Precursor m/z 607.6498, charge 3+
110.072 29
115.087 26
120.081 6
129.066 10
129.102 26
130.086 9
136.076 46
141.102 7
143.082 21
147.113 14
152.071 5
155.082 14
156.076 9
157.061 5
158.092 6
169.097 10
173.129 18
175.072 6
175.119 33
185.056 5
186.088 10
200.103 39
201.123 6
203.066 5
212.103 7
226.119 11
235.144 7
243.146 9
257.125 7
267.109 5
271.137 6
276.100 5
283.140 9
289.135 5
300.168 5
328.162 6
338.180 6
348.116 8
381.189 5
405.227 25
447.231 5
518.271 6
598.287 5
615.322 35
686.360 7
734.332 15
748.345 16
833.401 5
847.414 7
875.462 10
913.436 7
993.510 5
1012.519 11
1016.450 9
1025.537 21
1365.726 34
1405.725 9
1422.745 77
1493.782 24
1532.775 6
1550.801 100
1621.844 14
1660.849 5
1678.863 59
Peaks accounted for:
| m/z | ion |
|---|---|
| 175.119 | y1 +R |
| 447.231 | y4 +ASN |
| 518.271 | y5 +A |
| 615.322 | y6 +P |
| 686.360 | y7 +A |
| 1025.537 | y10 +PEI |
| 1365.726 | y13 +PSR |
| 1422.745 | y14 +G |
| 1493.782 | y15 +A |
| 1550.801 | y16 +G |
| 1621.844 | y17 +A |
| 1678.863 | y18 +G |
| 875.462 | y19^2+ +A |
| 143.082 | b2 +AA |
| 200.103 | b3 +G |
| 328.162 | b5 +AG |
| 1532.775 | b18 |
| 158.092 | y1-17 |
| 1405.725 | y14-17 |
| 1660.849 | y18-18 |
| 381.189 | b6-18 |
| 115.087 | a2 |
| 300.168 | a5 |
| 129.066 | internal AG |
| 141.102 | internal AP-28 |
| 155.082 | internal GP |
| 169.097 | internal AP |
| 186.088 | internal GAG |
| 226.119 | internal AGP |
| 257.125 | internal AGAG |
| 283.140 | internal GAGP |
Suggested sequence: AAGAGAGPSRPEIAPAASNR
Probability correct: 0.99
Competing matches: none in contention
Modifications: none; Mass error: -0.7 ppm; Bonds covered: 14 of 19; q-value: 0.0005; From protein: Protein hook (LOC118279789, A0A9R0DIZ2); Residues: 594-613; Stretches of unproven order: P8-R10, P11-I13, A17-S18

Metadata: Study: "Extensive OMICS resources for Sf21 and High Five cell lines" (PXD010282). Species listed for the study: Spodoptera frugiperda and Trichoplusia ni. Sample conditions: strain: Sf21; material: cells; extract: tryptic peptides, high pH reversed-phase prefractionated; method: MaxQuant Andromeda peak list, HCD FTMS. The proteins underwent trypsin digestion. Note that fragments of known charge are reported as if singly charged.